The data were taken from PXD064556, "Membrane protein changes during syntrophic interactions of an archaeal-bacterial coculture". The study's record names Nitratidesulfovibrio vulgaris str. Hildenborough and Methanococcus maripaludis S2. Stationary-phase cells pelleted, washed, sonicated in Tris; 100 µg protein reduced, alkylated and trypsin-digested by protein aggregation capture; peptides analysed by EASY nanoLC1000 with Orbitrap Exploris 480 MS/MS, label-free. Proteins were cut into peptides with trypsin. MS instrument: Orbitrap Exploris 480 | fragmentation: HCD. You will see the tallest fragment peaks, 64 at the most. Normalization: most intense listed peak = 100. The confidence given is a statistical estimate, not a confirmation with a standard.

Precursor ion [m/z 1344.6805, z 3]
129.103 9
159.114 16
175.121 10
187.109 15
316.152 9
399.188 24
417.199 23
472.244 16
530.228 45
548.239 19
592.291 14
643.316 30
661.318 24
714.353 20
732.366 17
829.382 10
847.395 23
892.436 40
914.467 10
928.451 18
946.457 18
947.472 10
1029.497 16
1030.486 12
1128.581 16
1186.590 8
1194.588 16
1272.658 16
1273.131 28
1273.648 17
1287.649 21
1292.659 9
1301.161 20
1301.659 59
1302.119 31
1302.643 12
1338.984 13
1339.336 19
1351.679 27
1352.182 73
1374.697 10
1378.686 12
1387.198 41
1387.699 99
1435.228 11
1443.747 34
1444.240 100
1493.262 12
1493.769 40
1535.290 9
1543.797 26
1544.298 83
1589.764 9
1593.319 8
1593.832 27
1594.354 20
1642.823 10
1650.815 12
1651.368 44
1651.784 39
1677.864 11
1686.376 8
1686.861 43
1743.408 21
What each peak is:
175.121 y1 +R
592.291 y5
892.436 y9
1287.649 y13
1374.697 y14 +S
1589.764 y16 +TN
1194.588 y23++
1301.161 y26++ +GGV
1351.679 y27++ +T
1387.198 y28++ +A
1443.747 y29++ +L
1493.262 y30++ +V
1543.797 y31++ +T
1593.319 y32++ +V
1650.815 y33++ +D
1686.376 y34++ +A
187.109 b2 +SV
316.152 b3 +E
417.199 b4 +T
548.239 b5 +M
661.318 b6 +L
732.366 b7 +A
847.395 b8 +D
946.457 b9 +V
1272.658 b25++
1642.823 b33++
1292.659 y26-NH3++
1378.686 y28-NH3++
1435.228 y29-NH3++
1535.290 y31-NH3++
1677.864 y34-NH3++
399.188 b4-H2O
530.228 b5-H2O
643.316 b6-H2O
714.353 b7-H2O
829.382 b8-H2O
928.451 b9-H2O
1029.497 b10-H2O
1128.581 b11-H2O
159.114 a2
1338.984 parent-NH3+++
1301.659 y26++ isotope
1352.182 y27++ isotope
1387.699 y28++ isotope
1444.240 y29++ isotope
1544.298 y31++ isotope
1593.832 y32++ isotope
Interpretation: SVETMLADVTVLATGGVGQVYLHTTNSPNAIGSGVSMAQR (confidence 99%)
Mods: none
Share of listed intensity explained: 76%
Cleavages seen: 22 of 39
Protein: L-aspartate oxidase (nadB, Q72B29)
Location: 197-236
Precursor neutral mass: 4031.020 Da